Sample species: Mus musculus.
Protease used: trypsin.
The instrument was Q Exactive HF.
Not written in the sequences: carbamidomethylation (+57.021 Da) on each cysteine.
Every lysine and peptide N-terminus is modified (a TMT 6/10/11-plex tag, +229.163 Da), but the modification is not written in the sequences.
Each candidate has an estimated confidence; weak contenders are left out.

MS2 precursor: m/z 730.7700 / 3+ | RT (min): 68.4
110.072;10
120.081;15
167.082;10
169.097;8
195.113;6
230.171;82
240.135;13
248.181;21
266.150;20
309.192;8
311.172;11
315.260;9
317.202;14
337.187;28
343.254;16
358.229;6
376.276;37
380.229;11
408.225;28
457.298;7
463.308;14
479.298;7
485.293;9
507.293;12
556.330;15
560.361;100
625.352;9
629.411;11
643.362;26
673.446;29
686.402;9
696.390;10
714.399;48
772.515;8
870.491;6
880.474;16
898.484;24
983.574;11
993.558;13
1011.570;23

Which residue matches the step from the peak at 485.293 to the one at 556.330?
For a gap of 71.037, the match is alanine (A), with residue mass 71.037.

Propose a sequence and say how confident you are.
SPAASAPSLPPAAAVLPSK [99%]

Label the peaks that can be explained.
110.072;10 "?"
120.081;15 "?"
167.082;10 "?"
169.097;8 "int(PA)"
195.113;6 "int(PP)"
230.171;82 "tag ion"
240.135;13 "int(PAA)"
248.181;21 "?"
266.150;20 "int(PPA)"
309.192;8 "?"
311.172;11 "int(PAAA)"
315.260;9 "?"
317.202;14 "b1+"
337.187;28 "int(PPAA)"
343.254;16 "?"
358.229;6 "?"
376.276;37 "y1+"
380.229;11 "?"
408.225;28 "int(PPAAA)"
457.298;7 "a3+"
463.308;14 "y2+"
479.298;7 "?"
485.293;9 "b3+"
507.293;12 "int(PPAAAV)"
556.330;15 "b4+"
560.361;100 "y3+"
625.352;9 "b5-H2O+"
629.411;11 "?"
643.362;26 "b5+"
673.446;29 "y4+"
686.402;9 "a6+"
696.390;10 "b6-H2O+"
714.399;48 "b6+"
772.515;8 "y5+"
870.491;6 "a8+"
880.474;16 "b8-H2O+"
898.484;24 "b8+"
983.574;11 "a9+"
993.558;13 "b9-H2O+"
1011.570;23 "b9+"

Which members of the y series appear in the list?
y1, y2, y3, y4 and y5.

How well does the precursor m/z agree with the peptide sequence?
Error in ppm: +2.6 (calculated m/z 730.7681).